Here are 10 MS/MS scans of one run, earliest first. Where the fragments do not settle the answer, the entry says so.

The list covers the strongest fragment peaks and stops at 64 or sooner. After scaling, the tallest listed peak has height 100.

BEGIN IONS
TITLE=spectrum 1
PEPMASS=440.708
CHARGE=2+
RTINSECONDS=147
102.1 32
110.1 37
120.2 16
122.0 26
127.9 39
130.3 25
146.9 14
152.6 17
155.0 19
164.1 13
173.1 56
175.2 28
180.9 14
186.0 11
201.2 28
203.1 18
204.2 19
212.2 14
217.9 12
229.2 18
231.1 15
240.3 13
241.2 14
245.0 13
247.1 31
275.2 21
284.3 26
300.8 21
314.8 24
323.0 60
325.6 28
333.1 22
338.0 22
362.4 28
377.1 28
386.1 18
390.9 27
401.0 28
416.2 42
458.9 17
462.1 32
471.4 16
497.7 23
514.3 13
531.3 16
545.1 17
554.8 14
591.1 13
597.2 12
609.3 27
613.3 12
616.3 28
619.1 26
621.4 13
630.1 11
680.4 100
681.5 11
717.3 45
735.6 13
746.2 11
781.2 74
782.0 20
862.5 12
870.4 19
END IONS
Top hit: VTAEM[+15.9949]EGK (very strong, 99%)
Chemical formula: C35H61N9O15S; Monoisotopic mass: 879.4008 Da; Share of listed intensity explained: 22%; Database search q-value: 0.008
Fragment ions: a2 173.1, b2 201.2, y2 204.2, y3 333.1, y5 609.3, y6 680.4, y6 M+1 681.5, y7 781.2

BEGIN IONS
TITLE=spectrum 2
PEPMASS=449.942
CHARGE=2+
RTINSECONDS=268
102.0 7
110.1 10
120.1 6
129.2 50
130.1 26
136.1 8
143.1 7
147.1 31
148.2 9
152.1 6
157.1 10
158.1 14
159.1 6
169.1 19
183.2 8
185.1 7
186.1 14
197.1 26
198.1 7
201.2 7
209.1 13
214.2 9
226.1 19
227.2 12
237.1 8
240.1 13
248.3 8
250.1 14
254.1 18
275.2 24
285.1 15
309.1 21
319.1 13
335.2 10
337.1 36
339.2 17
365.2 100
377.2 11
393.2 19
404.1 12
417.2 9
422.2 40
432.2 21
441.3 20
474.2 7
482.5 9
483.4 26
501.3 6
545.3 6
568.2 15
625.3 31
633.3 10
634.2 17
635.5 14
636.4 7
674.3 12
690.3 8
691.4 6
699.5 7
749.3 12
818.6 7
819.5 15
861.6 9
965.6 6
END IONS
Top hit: no confident match

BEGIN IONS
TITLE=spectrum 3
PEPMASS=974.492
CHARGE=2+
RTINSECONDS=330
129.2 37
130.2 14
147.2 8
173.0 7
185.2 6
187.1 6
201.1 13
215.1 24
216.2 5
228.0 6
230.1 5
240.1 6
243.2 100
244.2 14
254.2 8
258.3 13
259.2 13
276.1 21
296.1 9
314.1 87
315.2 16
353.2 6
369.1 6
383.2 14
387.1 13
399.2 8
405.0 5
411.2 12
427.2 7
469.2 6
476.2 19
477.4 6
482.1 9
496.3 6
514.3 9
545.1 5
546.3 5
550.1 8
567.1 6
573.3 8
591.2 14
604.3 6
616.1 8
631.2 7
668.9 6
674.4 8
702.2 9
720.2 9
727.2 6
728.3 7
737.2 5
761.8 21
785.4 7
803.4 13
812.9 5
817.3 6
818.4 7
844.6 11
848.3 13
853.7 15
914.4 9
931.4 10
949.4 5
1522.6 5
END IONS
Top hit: LEALSVKEETKEDAEEK (very strong, 99%)
Chemical formula: C82H138N20O34; Monoisotopic mass: 1946.9684 Da; Share of listed intensity explained: 61%; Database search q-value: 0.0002
Fragment ions: y1-18 129.2, y1 147.2, a2 215.1, b2 243.2, y2 276.1, b3-18 296.1, b3 314.1, y3-18 387.1, a4 399.2, y3 405.0, b4 427.2, y4 476.2, y4 M+1 477.4, b5-18 496.3, b5 514.3, y5-18 573.3, y5 591.2, y10(2+) 604.3, y6-18 702.2, y6 720.2, y13(2+) 761.8, y15-18(2+) 844.6, y7 848.3, y15(2+) 853.7, y8-18 931.4, y8 949.4

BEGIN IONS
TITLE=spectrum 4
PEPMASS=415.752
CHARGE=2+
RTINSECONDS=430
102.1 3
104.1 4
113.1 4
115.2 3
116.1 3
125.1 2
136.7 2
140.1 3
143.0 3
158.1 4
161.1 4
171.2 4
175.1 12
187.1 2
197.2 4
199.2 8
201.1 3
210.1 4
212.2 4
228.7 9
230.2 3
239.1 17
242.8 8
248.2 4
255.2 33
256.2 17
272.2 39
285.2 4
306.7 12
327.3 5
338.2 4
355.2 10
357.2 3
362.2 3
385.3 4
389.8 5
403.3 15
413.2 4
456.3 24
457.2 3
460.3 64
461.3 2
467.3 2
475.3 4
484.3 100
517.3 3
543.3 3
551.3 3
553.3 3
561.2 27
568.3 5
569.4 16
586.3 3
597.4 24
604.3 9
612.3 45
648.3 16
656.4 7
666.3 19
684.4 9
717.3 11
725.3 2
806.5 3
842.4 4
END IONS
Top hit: none found

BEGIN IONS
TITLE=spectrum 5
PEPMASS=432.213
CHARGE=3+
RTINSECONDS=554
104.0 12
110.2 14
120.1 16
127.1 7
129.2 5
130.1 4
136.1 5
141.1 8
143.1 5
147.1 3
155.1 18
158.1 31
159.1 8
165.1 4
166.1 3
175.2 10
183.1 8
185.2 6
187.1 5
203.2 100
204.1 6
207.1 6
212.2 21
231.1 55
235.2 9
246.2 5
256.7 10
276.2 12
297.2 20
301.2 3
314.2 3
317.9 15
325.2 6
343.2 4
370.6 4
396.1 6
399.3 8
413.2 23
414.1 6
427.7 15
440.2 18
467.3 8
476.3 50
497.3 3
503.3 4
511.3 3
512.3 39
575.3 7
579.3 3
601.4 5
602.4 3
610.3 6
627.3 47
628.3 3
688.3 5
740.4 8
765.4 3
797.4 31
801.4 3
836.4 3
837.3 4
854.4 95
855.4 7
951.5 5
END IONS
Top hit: ASVPC[+57.0215]EPGGPAPR (strong, 90%)
Chemical formula: C54H87N17O18S; Monoisotopic mass: 1293.6136 Da; Share of listed intensity explained: 14%; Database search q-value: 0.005
Fragment ions: b2-18 141.1, y1-17 158.1, y1 175.2, y3-18 325.2, y3 343.2, y4 440.2, b11(2+) 512.3, b9-18 837.3

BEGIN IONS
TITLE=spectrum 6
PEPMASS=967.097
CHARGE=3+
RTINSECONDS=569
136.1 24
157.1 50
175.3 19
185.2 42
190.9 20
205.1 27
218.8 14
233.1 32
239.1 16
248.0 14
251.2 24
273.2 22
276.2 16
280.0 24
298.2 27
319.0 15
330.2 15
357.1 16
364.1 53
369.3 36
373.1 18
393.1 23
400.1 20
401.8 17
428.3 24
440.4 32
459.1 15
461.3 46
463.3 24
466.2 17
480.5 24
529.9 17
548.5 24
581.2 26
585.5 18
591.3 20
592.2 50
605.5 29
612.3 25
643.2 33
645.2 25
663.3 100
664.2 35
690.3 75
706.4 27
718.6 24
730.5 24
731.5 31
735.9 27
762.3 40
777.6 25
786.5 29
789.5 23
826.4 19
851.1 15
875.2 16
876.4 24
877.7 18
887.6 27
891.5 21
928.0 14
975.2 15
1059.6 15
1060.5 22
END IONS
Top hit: TMNNSAENHTANSSM[+15.9949]AYPSLVAMASQR (strong, 90%)
Chemical formula: C116H187N37O44S3; Monoisotopic mass: 2898.2695 Da; Share of listed intensity explained: 29%; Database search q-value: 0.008
Fragment ions: Imm-Y 136.1, y1-18 157.1, a2 205.1, b2 233.1, y4 461.3, y5 592.2, b12(2+) 643.2, y6 663.3, y6 M+1 664.2, b14(2+) 730.5, y7 762.3, y10 1059.6, b20-18(2+) 1060.5

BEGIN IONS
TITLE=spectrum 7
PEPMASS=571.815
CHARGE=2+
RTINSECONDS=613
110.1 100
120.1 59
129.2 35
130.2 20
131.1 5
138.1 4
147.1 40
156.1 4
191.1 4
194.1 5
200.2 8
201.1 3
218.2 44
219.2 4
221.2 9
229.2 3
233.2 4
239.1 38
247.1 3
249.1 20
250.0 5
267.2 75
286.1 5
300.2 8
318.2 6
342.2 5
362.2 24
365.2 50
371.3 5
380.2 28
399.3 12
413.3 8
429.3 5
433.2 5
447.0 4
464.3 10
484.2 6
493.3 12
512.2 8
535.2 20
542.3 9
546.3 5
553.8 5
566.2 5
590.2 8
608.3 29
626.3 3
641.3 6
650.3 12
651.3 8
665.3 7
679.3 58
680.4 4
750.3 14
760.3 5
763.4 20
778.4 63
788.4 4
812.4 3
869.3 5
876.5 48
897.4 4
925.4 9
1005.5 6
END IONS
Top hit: EHLEVFAAVK (strong, 85%); else HELEVFAAVK (very weak, 10%)
Chemical formula: C53H83N13O15; Monoisotopic mass: 1141.6132 Da; Share of listed intensity explained: 50%; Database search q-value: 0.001
Fragment ions for the leading candidate: Imm-H 110.1, Imm-F 120.1, y1 147.1, y2-17 229.2, a2 239.1, b2-18 249.1, b2 267.2, y3-17 300.2, b3-18 362.2, y4-17 371.3, b3 380.2, y5 535.2, b5-18 590.2, b5 608.3, y7 763.4, y8 876.5, b8 897.4

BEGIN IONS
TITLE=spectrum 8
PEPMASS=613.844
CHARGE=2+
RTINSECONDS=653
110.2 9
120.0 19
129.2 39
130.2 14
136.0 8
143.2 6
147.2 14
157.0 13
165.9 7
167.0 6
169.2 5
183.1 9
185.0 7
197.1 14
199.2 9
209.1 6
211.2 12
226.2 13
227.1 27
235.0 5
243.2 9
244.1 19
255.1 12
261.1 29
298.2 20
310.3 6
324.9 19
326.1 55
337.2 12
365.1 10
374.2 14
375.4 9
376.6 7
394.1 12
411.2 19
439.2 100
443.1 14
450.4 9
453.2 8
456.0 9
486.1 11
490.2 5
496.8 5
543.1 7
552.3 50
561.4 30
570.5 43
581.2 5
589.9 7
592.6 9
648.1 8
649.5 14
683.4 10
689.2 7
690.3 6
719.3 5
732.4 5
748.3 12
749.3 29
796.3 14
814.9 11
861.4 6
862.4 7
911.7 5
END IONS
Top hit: not identified

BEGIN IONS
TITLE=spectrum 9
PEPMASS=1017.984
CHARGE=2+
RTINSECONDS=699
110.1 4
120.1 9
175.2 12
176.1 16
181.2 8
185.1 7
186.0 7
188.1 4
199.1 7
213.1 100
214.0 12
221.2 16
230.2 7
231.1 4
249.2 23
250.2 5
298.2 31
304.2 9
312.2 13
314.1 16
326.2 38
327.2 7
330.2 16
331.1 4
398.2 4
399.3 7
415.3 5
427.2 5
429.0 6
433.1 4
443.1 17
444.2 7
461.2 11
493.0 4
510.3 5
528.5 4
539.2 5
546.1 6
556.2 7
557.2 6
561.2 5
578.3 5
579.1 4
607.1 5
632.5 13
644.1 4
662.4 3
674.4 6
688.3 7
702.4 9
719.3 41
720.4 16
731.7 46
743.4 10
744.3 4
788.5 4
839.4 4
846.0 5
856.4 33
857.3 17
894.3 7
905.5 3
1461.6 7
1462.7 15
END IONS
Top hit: FTPDIPTMLYHGTQEER (very strong, 99%)
Chemical formula: C90H135N23O29S; Monoisotopic mass: 2033.9517 Da; Share of listed intensity explained: 40%; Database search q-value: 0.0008
Fragment ions: Imm-H 110.1, y1 175.2, a2 221.2, b2 249.2, y2 304.2, y3-18 415.3, b4-18 443.1, b4 461.2, y8(2+) 510.3, b5-18 556.2, y4 561.2, y10(2+) 632.5, y5 662.4, y6-17 702.4, y6 719.3, y6 M+1 720.4, y12(2+) 731.7, y7-17 839.4, y7 856.4, y7 M+1 857.3, y12 1461.6

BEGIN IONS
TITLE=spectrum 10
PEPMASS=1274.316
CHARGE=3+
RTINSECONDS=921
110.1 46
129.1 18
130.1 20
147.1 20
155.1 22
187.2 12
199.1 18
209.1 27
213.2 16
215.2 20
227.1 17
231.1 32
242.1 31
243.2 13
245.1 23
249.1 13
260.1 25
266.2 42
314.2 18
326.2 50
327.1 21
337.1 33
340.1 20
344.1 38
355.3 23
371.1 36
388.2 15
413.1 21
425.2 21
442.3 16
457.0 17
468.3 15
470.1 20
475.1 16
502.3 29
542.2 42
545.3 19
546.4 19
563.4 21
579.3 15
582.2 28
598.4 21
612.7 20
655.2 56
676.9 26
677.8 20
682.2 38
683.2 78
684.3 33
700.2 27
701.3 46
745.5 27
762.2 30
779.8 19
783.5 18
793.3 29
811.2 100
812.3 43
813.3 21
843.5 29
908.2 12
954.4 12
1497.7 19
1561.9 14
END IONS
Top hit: ETIMAHQPTDVESTLLQLQEQNTAIREELNQLK (strong, 90%)
Chemical formula: C162H270N46O58S; Monoisotopic mass: 3819.9313 Da; Share of listed intensity explained: 45%; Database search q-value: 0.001
Fragment ions: Imm-H 110.1, y1-18 129.1, y1-17 130.1, y1 147.1, b2 231.1, y2-18 242.1, y2 260.1, b3-18 326.2, b3 344.1, y3 388.2, b4 475.1, y4 502.3, y5-17 or y10-18(2+) 598.4, b11(2+) 612.7, a6 655.2, b12(2+) 676.9, b6 683.2, b6 M+1 684.3, b7-18 793.3, b7 811.2, b7 M+1 812.3, y14(2+) 843.5

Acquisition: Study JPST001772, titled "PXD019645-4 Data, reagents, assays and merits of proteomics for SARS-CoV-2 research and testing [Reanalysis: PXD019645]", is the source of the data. Proteins were proteolysed with trypsin. What were the spectra measured on? Orbitrap Fusion Lumos. The fragment scans are low resolution (about ±0.5 m/z).